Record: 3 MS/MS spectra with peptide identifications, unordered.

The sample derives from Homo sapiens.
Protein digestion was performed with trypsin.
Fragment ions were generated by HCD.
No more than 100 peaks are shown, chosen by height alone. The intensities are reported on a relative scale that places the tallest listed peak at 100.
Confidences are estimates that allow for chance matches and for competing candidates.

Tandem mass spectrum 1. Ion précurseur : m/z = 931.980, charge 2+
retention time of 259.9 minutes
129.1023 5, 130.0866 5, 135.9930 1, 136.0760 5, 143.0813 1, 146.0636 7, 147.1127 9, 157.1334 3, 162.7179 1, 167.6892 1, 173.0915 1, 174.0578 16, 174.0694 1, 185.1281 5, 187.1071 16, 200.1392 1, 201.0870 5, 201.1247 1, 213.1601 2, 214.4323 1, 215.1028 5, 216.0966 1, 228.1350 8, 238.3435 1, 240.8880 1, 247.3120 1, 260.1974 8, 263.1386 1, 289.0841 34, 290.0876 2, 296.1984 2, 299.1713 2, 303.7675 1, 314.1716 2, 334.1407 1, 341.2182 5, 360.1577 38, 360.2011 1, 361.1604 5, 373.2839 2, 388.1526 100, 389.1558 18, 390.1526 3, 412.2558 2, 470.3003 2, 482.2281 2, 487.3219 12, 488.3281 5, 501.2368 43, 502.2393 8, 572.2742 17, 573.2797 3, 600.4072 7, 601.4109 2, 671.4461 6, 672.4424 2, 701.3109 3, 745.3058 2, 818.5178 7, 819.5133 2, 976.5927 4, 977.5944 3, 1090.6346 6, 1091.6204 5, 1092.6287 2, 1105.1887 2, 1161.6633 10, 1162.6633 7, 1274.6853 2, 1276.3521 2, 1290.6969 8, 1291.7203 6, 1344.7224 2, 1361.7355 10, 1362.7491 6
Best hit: [Carbamyl]-MDVLAEANGTFALNLLK
Chance of being right: 90%
Other possibilities: none
Fragment annotation: 129.1023 y1-H2O | 130.0866 y1-NH3 | 147.1127 y1 | 260.1974 y2 | 299.1713 internal ALN | 314.1716 internal LAE | 341.2182 internal LNL | 373.2839 y3 | 412.2558 internal ALNL | 470.3003 y4-NH3 | 487.3219 y4 | 488.3281 y4 iso1 | 600.4072 y5 | 601.4109 y5 iso1 | 671.4461 y6 | 818.5178 y7 | 976.5927 y9 | 977.5944 y9 iso1 | 1090.6346 y10 | 1161.6633 y11 | 1162.6633 y11 iso1 | 1290.6969 y12 | 1344.7224 y13-NH3 | 1361.7355 y13 | 1362.7491 y13 iso1

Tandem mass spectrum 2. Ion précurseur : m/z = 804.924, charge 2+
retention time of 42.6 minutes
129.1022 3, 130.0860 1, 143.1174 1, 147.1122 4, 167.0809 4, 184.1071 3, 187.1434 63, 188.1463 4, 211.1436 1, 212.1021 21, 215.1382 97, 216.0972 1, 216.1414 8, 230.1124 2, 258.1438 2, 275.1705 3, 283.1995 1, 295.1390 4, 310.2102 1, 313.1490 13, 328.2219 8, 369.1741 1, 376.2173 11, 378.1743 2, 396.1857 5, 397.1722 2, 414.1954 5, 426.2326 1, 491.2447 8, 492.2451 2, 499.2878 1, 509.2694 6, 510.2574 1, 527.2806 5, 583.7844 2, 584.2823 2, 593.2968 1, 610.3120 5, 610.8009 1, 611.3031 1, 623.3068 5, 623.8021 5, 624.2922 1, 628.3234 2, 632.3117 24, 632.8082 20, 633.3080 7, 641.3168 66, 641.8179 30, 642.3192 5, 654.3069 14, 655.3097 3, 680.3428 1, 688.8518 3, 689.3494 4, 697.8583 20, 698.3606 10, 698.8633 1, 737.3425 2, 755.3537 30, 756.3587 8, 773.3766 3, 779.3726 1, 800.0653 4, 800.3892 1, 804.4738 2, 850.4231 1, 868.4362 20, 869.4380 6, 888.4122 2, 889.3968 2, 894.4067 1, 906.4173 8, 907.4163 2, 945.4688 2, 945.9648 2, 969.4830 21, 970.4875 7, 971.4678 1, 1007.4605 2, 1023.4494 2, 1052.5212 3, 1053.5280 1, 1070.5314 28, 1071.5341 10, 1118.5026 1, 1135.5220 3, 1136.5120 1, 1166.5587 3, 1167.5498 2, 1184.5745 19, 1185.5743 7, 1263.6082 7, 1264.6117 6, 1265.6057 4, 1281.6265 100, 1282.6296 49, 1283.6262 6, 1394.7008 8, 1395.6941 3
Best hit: TLLPNTTLTYDTQK
Chance of being right: 99%
Other possibilities: none
Fragment annotation: 129.1022 y1-H2O | 130.0860 y1-NH3 | 147.1122 y1 | 184.1071 internal PN-CO | 187.1434 a2 | 188.1463 a2 iso1 | 211.1436 internal LP | 212.1021 internal PN | 215.1382 b2 | 216.0972 internal NT | 216.1414 b2 iso1 | 230.1124 internal TQ | 258.1438 y2-NH3 | 275.1705 y2 | 295.1390 internal PNT-H2O | 310.2102 b3-H2O | 313.1490 internal PNT | 328.2219 b3 | 376.2173 y3 | 414.1954 internal PNTT | 426.2326 internal LPNT | 491.2447 y4 | 492.2451 y4 iso1 | 527.2806 internal PNTTL | 583.7844 y10-H2O 2+ | 584.2823 y10-NH3 2+ | 628.3234 internal PNTTLT | 632.3117 y11-H2O 2+ | 632.8082 y11-H2O 2+ iso1 | 633.3080 y11-H2O 2+ iso2 | 641.3168 y11 2+ | 641.8179 y11 2+ iso1 | 642.3192 y11 2+ iso2 | 654.3069 y5 | 655.3097 y5 iso1 | 688.8518 y12-H2O 2+ | 689.3494 y12-NH3 2+ | 697.8583 y12 2+ | 698.3606 y12 2+ iso1 | 698.8633 y12 2+ iso2 | 737.3425 y6-H2O | 755.3537 y6 | 756.3587 y6 iso1 | 850.4231 y7-H2O | 868.4362 y7 | 869.4380 y7 iso1 | 969.4830 y8 | 970.4875 y8 iso1 | 1052.5212 y9-H2O | 1053.5280 y9-H2O iso1 | 1070.5314 y9 | 1071.5341 y9 iso1 | 1166.5587 y10-H2O | 1184.5745 y10 | 1185.5743 y10 iso1 | 1263.6082 y11-H2O | 1264.6117 y11-H2O iso1 | 1265.6057 y11-H2O iso2 | 1281.6265 y11 | 1282.6296 y11 iso1 | 1283.6262 y11 iso2 | 1394.7008 y12 | 1395.6941 y12 iso1

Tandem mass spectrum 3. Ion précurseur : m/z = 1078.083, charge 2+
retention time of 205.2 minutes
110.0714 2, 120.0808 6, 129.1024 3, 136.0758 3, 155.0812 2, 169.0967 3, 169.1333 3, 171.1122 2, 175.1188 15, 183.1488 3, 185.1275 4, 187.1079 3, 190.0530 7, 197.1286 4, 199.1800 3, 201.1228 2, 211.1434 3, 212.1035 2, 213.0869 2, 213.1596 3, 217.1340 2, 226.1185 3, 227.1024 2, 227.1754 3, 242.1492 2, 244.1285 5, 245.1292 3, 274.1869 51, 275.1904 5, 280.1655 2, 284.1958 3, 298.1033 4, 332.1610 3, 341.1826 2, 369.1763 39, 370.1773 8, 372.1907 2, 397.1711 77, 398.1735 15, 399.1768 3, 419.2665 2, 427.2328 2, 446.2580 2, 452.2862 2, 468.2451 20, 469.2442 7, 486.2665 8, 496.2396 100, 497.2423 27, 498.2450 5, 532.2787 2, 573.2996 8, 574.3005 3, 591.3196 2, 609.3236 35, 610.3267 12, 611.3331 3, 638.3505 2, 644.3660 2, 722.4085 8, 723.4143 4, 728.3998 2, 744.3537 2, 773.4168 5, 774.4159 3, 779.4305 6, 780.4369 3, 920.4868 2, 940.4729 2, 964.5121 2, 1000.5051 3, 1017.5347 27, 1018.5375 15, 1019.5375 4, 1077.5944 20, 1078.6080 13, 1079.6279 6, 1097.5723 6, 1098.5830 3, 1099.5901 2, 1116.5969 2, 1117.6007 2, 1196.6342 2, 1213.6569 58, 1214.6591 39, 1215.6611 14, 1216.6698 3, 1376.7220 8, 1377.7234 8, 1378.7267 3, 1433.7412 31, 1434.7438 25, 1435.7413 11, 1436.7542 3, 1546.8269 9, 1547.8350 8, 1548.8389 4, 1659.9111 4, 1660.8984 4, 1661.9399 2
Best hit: [Gln->pyro-Glu]-QADVVLLGYPVPFSLSPDVR
Chance of being right: 99%
Other possibilities: none
Fragment annotation: 120.0808 F immonium | 136.0758 Y immonium | 155.0812 a2 | 169.1333 internal PV-CO | 171.1122 internal LG | 175.1188 y1 | 197.1286 internal PV | 199.1800 internal LL-CO | 201.1228 internal SL | 213.0869 internal PD | 213.1596 internal VL | 217.1340 internal PF-CO | 227.1754 internal LL | 245.1292 internal PF | 274.1869 y2 | 275.1904 y2 iso1 | 284.1958 internal LLG | 298.1033 b3 | 332.1610 internal PFS | 369.1763 a4 | 370.1773 a4 iso1 | 372.1907 y3-NH3 | 397.1711 b4 | 398.1735 b4 iso1 | 399.1768 b4 iso2 | 468.2451 a5 | 469.2442 a5 iso1 | 486.2665 y4 | 496.2396 b5 | 497.2423 b5 iso1 | 498.2450 b5 iso2 | 532.2787 internal PFSLS | 573.2996 y5 | 574.3005 y5 iso1 | 591.3196 b6-H2O | 609.3236 b6 | 610.3267 b6 iso1 | 611.3331 b6 iso2 | 722.4085 b7 | 723.4143 b7 iso1 | 773.4168 y7 | 774.4159 y7 iso1 | 779.4305 b8 | 780.4369 b8 iso1 | 920.4868 y8 | 1000.5051 y9-NH3 | 1017.5347 y9 | 1018.5375 y9 iso1 | 1019.5375 y9 iso2 | 1116.5969 y10 | 1117.6007 y10 iso1 | 1196.6342 y11-NH3 | 1213.6569 y11 | 1214.6591 y11 iso1 | 1215.6611 y11 iso2 | 1216.6698 y11 iso3 | 1376.7220 y12 | 1377.7234 y12 iso1 | 1378.7267 y12 iso2 | 1433.7412 y13 | 1434.7438 y13 iso1 | 1435.7413 y13 iso2 | 1436.7542 y13 iso3 | 1546.8269 y14 | 1547.8350 y14 iso1 | 1548.8389 y14 iso2 | 1659.9111 y15